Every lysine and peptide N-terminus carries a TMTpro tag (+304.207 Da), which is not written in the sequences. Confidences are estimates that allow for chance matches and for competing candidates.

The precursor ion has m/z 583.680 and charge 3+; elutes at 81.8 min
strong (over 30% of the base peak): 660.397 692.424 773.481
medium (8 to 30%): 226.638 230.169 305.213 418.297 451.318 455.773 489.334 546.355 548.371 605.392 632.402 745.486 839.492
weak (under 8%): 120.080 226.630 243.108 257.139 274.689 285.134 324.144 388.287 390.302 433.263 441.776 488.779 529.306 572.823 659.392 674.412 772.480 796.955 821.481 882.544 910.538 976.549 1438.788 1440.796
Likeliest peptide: LAGNLHFSGPK
Reliability: 99%
Mods: only the fixed ones
Formula: C68[13C]14H131N17[15N]4O20
Matched intensity: 87%
Backbone bonds with an ion: 10 of 10
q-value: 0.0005
Protein match: AHNAK nucleoprotein (Ahnak, E9Q616)
Protein's organism: Mus musculus
Measured neutral mass: 1748.018 Da
Residues the ladder does not order: none
Explained peaks:
120.08,immonium F
243.11,internal-AGN
257.14,internal-HF-CO
274.69,y2++
285.13,internal-HF
305.21,whole tag
390.30,a1
418.30,b1
451.32,y1
455.77,b6++
488.78,y6++
489.33,b2
529.31,b7++
546.36,b3
548.37,y2
572.82,b8++
605.39,y3
632.40,a4
660.40,b4
674.41,y4-H2O
692.42,y4
745.49,a5
773.48,b5
821.48,y5-H2O
839.49,y5
882.54,a6
910.54,b6
976.55,y6

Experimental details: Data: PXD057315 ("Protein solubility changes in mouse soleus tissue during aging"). In terms of species, the sample is from Mus musculus. Recorded for this sample: run type: fraction series; material: soleus muscle; fraction: 30. Enzyme: trypsin. Precursors were fragmented using HCD; instrument: Orbitrap Exploris 480.